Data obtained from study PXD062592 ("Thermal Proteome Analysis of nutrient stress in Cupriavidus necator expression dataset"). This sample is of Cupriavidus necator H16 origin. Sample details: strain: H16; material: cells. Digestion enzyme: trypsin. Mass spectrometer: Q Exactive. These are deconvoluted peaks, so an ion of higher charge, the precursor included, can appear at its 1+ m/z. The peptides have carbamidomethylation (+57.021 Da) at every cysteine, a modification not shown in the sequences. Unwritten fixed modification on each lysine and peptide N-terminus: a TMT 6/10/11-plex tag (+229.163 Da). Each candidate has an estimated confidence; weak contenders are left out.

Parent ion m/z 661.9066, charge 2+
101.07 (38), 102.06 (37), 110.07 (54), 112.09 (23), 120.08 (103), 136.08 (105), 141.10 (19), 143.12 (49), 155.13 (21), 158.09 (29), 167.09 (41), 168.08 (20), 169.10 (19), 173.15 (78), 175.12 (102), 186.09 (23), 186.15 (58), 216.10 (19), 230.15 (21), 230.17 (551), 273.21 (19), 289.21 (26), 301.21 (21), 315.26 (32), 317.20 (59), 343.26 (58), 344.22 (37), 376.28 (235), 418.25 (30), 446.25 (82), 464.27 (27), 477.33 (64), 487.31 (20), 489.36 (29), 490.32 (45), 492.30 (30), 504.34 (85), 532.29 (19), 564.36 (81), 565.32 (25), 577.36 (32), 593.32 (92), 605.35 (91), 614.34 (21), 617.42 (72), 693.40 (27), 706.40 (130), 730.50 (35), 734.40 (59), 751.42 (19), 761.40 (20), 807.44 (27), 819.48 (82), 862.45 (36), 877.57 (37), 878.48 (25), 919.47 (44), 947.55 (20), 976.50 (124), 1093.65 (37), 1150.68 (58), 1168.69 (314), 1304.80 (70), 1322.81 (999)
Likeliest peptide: SEFLIQK (99%)
Mods: only the fixed ones
Intensity explained: 56%
Bonds covered: 6 of 6
Protein: Acetyl-coenzyme A carboxylase carboxyl transferase subunit beta (accD, Q0K8H8)
Protein positions: 252-258
Taxon: Cupriavidus necator
Neutral mass: 1321.799 Da
Labelled peaks: 101.07 immonium Q | 102.06 immonium E | 120.08 immonium F | 230.17 tag ion | 289.21 a1 | 317.20 b1 | 376.28 y1 | 418.25 a2 | 446.25 b2 | 487.31 y2-17 | 504.34 y2 | 565.32 a3 | 593.32 b3 | 617.42 y3 | 706.40 b4 | 730.50 y4 | 819.48 b5 | 877.57 y5 | 947.55 b6 | 1322.81 prec